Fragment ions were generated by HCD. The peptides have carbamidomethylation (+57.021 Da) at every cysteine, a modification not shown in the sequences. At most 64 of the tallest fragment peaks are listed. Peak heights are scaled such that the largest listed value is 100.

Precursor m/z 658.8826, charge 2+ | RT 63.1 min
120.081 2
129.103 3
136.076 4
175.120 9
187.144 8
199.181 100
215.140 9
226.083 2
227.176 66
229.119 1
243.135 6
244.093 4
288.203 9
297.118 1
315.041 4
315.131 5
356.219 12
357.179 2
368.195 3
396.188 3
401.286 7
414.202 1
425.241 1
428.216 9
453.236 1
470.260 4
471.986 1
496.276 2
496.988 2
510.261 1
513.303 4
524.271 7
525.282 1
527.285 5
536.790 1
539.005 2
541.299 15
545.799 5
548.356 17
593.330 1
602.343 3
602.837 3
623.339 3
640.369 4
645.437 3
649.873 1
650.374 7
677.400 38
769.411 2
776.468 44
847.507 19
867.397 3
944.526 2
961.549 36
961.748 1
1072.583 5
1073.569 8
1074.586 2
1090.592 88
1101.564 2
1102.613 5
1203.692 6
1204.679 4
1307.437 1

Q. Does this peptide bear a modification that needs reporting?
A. No, none to report.

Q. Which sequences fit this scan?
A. IIENAVEFILR
Match probability: 0.99

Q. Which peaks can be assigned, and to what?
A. 175.12 = y1, 288.20 = y2, 401.29 = y3, 548.36 = y4, 677.40 = y5, 776.47 = y6, 847.51 = y7, 961.55 = y8, 1090.59 = y9, 545.80 = y9²⁺, 602.34 = y10²⁺, 227.18 = b2, 356.22 = b3, 470.26 = b4, 541.30 = b5, 640.37 = b6, 769.41 = b7, 944.53 = y8-NH3, 1072.58 = y9-H2O, 1073.57 = y9-NH3, 536.79 = y9-H2O²⁺, 453.24 = b4-NH3, 524.27 = b5-NH3, 623.34 = b6-NH3, 199.18 = a2, 513.30 = a5, 649.87 = parent-H2O²⁺, 650.37 = parent-NH3²⁺, 215.14 = int IE-CO, 226.08 = int EN-H2O, 229.12 = int VE, 243.14 = int IE, 244.09 = int EN, 297.12 = int ENA-H2O, 315.13 = int ENA, 357.18 = int IEN, 414.20 = int ENAV, 428.22 = int IENA, 120.08 = immonium F